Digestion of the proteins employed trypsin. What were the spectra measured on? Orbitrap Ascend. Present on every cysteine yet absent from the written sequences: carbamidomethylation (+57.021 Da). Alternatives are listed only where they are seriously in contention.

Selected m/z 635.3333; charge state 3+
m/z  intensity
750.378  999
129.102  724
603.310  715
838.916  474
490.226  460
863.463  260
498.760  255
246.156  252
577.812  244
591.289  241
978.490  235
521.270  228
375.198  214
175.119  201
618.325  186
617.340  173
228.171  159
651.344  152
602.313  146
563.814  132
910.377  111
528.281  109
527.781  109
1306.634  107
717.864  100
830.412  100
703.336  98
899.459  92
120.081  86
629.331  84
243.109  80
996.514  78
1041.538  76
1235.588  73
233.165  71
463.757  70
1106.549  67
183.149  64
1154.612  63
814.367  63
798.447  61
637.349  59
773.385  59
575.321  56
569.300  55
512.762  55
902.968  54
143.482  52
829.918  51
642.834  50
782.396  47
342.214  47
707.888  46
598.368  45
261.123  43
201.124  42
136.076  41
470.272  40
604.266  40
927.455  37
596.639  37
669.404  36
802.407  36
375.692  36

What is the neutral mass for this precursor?
1902.978 Da, where the mass equals 3 times (m/z − 1.00728).

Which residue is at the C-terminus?
The residue is arginine (R).

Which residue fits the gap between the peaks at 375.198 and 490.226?
A difference of 115.028 is observed; it matches aspartate (D), residue mass 115.027.

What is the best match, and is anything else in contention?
{"VKNQKAEQDLFIDEAR": 0.99}

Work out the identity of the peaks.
{"120.081": "F immonium", "175.119": "y1", "228.171": "b2", "243.109": "int NQ", "246.156": "y2", "342.214": "b3", "375.198": "y3", "375.692": "y6++", "463.757": "b8++", "470.272": "b4", "490.226": "y4", "521.270": "b9++", "569.300": "b10-NH3++", "577.812": "b10++", "598.368": "b5", "602.313": "y15+++", "603.310": "y5", "629.331": "prec-H2O+++", "642.834": "b11-NH3++", "651.344": "b11++", "669.404": "b6", "707.888": "b12++", "717.864": "y12++", "750.378": "y6", "773.385": "y13-NH3++", "798.447": "b7", "829.918": "b14++", "838.916": "y14++", "863.463": "y7", "902.968": "y15++", "978.490": "y8", "1041.538": "b9", "1106.549": "y9", "1154.612": "b10", "1235.588": "y10", "1306.634": "y11"}